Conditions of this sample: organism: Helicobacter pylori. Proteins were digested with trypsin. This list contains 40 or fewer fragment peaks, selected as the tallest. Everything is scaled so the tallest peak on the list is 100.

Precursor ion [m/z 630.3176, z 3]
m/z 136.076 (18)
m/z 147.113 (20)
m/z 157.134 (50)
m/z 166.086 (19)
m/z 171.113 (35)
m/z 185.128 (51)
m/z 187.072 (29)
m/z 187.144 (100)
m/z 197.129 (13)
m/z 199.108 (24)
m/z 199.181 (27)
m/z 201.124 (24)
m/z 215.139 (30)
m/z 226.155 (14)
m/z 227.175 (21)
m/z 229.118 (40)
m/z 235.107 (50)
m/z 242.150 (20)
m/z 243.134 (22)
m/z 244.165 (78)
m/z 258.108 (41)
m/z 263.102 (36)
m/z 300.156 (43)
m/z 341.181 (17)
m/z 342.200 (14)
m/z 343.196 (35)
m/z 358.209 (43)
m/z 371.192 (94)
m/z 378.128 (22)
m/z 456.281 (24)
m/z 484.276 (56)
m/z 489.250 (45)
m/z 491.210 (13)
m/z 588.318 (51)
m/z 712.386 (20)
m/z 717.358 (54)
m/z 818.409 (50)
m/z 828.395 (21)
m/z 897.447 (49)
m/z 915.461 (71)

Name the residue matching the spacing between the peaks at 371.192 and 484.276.
Peak-to-peak difference 113.084; matches leucine or isoleucine (L/I), residue mass 113.084.

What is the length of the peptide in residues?
Residue count: 17.

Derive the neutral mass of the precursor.
Neutral mass = 3 × (m/z − 1.00728) = 1887.931 Da.

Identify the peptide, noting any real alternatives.
1) IAGEITDFDPIEVMNPK, almost certain, 99%

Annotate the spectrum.
147.11 is y1, 244.17 is y2, 358.21 is y3, 489.25 is y4, 588.32 is y5, 717.36 is y6, 185.13 is b2, 242.15 is b3, 371.19 is b4, 484.28 is b5, 226.16 is y2-H2O, 341.18 is y3-NH3, 157.13 is a2, 343.20 is a4, 456.28 is a5, 258.11 is internal-AGE, 300.16 is internal-GEI, 342.20 is internal-IEV, 378.13 is internal-DFD

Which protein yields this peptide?
3-oxoacyl-[acyl-carrier-protein] synthase 2 (RGC53_01355, A0AAW8XBK7, Helicobacter pylori), residues 48 to 64.

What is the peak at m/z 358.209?
Identity of m/z 358.209: y3 - the last 3 residues (NPK), charge 1+.

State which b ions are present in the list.
b2, b3, b4 and b5.